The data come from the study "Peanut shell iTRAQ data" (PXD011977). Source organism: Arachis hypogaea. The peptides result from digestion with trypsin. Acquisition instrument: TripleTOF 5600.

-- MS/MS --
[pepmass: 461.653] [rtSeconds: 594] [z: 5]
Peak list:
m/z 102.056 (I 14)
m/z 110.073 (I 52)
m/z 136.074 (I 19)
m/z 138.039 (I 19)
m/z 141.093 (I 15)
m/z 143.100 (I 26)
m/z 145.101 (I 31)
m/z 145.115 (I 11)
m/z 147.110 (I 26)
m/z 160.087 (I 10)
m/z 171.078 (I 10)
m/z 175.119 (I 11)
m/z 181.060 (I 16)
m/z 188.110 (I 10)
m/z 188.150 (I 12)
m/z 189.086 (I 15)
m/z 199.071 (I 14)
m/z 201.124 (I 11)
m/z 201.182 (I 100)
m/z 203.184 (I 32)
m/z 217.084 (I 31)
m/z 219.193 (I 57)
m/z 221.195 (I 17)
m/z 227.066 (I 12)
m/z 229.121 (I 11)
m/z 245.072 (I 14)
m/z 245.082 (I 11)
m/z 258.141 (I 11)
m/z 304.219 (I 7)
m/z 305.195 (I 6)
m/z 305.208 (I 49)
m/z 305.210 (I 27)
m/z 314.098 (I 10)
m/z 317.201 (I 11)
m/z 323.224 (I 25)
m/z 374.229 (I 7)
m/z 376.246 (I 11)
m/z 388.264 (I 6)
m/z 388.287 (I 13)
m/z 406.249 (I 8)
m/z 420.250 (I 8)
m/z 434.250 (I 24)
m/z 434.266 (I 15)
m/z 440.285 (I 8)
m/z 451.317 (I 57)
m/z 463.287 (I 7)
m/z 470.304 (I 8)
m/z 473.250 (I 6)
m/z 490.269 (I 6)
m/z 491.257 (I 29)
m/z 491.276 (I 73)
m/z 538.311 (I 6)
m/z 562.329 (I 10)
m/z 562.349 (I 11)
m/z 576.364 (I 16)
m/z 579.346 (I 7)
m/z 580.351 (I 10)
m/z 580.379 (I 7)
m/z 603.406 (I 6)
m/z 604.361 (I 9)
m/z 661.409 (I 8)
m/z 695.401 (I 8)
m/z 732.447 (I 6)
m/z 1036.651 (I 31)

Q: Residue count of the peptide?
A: 12 amino acid residues.

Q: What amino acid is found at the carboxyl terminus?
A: K = lysine.

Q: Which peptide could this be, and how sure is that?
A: [iTRAQ8plex]-EGLK[iTRAQ8plex]LDESEDEK[iTRAQ8plex]
How sure: 99%

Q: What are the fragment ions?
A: 102.056 imm E, 305.210 cleaved tag, 434.250 b1, 451.317 y1, 463.287 a2, 491.276 b2, 562.349 y2-H2O, 576.364 a3, 580.351 y2, 604.361 b3, 695.401 y3, 1036.651 b4

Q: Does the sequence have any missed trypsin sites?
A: The number of missed sites is 1: after K4.

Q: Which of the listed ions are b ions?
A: b1, b2, b3 and b4.